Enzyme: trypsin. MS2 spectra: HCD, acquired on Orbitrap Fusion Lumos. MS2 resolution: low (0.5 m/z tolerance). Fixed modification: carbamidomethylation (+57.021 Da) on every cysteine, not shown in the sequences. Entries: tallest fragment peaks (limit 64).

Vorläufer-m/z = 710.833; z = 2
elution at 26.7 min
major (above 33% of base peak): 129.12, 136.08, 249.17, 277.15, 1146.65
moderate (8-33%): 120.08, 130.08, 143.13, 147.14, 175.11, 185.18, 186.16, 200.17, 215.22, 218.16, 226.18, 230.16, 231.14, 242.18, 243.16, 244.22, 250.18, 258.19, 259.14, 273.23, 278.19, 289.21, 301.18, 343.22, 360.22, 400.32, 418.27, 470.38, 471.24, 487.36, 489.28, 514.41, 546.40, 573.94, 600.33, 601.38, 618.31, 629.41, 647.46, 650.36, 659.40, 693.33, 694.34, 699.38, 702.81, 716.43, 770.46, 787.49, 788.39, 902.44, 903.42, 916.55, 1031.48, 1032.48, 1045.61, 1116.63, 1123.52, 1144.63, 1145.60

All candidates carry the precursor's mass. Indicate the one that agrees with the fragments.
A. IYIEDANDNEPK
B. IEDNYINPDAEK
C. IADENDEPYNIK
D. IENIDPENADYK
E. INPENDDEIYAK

Answer: A

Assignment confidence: secure, 99%
Peak assignments: 147.14 -> y1+, 244.22 -> y2+, 487.36 -> y4+, 716.43 -> y6+, 787.49 -> y7+, 902.44 -> y8+, 1031.48 -> y9+, 1144.63 -> y10+, 277.15 -> b2+, 129.12 -> y1-H2O+, 226.18 -> y2-H2O+, 699.38 -> y6-NH3+, 259.14 -> b2-H2O+, 249.17 -> a2+, 136.08 -> immonium Y, 788.39 -> y7+ isotope, 903.42 -> y8+ isotope, 1032.48 -> y9+ isotope, 1145.60 -> y10+ isotope